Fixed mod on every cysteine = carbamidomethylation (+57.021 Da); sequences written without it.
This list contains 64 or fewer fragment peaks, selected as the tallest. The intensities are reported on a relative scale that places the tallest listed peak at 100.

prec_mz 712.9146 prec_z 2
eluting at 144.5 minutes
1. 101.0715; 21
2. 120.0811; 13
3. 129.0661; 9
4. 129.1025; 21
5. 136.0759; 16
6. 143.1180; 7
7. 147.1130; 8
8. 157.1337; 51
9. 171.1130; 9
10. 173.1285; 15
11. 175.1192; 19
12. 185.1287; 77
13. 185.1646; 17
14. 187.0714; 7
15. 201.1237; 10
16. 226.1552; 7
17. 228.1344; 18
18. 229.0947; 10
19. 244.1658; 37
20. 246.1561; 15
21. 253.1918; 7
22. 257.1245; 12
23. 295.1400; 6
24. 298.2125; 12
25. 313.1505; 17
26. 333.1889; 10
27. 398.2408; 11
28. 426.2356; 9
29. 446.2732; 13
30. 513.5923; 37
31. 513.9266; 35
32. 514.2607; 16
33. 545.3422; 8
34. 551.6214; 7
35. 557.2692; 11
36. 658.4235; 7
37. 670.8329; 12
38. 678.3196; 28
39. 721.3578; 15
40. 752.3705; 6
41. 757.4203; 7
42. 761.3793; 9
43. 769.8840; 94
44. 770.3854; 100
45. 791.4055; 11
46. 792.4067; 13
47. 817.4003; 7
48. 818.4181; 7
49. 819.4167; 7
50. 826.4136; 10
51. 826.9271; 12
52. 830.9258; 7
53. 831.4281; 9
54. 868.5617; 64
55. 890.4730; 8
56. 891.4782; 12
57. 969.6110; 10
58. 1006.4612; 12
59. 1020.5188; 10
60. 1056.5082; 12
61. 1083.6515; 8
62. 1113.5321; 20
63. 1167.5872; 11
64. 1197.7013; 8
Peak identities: 175.1192: y1, 246.1561: y2, 333.1889: y3, 446.2732: y4, 545.3422: y5, 658.4235: y6, 868.5617: y8, 969.6110: y9, 1083.6515: y10, 1197.7013: y11, 228.1344: b2, 557.2692: b5
Peptide call: INNNTPILVISAR (prob. 99%)
Formula: C62H109N19O19 | Calculated mass: 1423.8147 Da | Intensity explained: 17% | Backbone bonds with an ion: 10 of 12
Further peaks fit a co-eluting peptide: GAQFEVIPYGDAR/2 at m/z 711.86, with 129.0661: b2, 257.1245: b3, 678.3196: y6, 791.4055: y7, 890.4730: y8

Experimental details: Experimental condition: organism: Synechococcus; treatment: cyanophage infection. enzyme=trypsin. MS/MS on Q Exactive, fragmentation by HCD.